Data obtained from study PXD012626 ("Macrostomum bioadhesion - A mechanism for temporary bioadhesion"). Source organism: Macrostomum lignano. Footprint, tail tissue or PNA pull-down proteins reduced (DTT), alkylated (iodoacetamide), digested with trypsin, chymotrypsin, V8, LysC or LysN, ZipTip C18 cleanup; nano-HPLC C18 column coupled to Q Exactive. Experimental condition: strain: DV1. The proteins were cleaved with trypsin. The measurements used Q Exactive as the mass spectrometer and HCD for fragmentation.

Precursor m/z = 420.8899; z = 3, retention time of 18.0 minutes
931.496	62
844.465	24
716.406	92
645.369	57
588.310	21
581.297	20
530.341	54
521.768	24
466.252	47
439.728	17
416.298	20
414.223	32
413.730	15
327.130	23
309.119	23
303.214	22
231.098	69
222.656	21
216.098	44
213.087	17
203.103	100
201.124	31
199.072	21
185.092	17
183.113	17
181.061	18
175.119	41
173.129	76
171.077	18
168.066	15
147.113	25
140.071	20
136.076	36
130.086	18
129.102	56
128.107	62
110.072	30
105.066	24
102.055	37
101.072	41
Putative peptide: VTESQADNLRK (prob. 99%)
Elemental formula: C51H89N17O20; Calculated monoisotopic mass: 1259.6470 Da; Error: +0.7 ppm; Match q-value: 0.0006
What each peak is: 147.113 (y1 +K) | 303.214 (y2 +R) | 416.298 (y3 +L) | 530.341 (y4 +N) | 645.369 (y5 +D) | 716.406 (y6 +A) | 844.465 (y7 +Q) | 931.496 (y8 +S) | 466.252 (y8++) | 581.297 (y10++ +TE) | 201.124 (b2 +VT) | 129.102 (y1-H2O) | 130.086 (y1-NH3) | 413.730 (y7-H2O++) | 414.223 (y7-NH3++) | 521.768 (y9-H2O++) | 183.113 (b2-H2O) | 173.129 (a2) | 203.103 (internal TE-CO) | 213.087 (internal TE-H2O) | 216.098 (internal SQ) | 231.098 (internal TE) | 101.072 (Imm-Q) | 102.055 (Imm-E)